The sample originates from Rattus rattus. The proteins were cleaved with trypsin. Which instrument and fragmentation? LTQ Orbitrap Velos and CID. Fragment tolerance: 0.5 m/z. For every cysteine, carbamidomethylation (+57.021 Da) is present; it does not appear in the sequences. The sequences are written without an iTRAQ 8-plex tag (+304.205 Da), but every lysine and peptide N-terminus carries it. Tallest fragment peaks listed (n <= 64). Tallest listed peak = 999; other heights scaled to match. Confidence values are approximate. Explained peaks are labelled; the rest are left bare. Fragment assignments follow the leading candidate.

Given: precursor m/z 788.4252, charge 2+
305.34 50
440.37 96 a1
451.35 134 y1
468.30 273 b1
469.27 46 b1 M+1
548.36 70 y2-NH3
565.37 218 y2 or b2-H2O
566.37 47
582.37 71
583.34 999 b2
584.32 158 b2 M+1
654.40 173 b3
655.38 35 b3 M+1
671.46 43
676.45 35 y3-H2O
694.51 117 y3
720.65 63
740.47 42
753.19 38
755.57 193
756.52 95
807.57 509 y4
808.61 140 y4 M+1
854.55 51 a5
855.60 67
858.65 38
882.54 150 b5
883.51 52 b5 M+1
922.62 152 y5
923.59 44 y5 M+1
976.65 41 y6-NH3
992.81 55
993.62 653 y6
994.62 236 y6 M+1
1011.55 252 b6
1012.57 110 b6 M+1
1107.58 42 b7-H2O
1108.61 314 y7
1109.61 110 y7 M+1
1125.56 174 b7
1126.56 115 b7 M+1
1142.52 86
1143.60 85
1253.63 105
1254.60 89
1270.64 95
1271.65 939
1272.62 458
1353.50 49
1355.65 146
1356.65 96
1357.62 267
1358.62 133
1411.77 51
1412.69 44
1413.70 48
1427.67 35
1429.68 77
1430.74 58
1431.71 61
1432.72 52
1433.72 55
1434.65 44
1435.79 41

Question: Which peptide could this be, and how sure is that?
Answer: YDADLENK, very high, 99%